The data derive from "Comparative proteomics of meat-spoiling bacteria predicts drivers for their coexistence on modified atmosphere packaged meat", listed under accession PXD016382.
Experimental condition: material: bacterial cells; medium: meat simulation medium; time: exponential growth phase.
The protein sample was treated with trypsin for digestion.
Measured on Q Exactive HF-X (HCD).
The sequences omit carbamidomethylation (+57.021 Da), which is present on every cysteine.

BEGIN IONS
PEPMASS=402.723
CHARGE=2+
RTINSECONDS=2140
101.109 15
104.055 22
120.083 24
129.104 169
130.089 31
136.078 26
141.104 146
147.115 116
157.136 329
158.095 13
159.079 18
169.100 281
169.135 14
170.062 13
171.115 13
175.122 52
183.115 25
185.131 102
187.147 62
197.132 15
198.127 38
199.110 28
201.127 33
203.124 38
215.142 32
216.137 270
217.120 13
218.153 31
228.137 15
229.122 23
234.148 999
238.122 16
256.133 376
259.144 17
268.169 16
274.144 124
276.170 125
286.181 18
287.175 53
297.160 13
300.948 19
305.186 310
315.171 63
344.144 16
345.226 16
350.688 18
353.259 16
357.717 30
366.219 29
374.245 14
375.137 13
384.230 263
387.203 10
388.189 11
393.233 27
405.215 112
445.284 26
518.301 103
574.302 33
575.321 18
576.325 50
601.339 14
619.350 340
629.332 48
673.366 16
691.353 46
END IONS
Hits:
  LDMAGVAK - fairly confident
Modified residues: none
Calculated monoisotopic mass: 803.4211 Da
Bonds covered: 6 of 7
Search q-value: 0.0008
Order not shown by the fragments: G5-V6
Identified fragments: 147.115 = y1, 218.153 = y2, 374.245 = y4, 445.284 = y5, 576.325 = y6, 691.353 = y7, 229.122 = b2, 129.104 = y1-H2O, 130.089 = y1-NH3, 201.127 = a2, 101.109 = Imm-K, 104.055 = Imm-M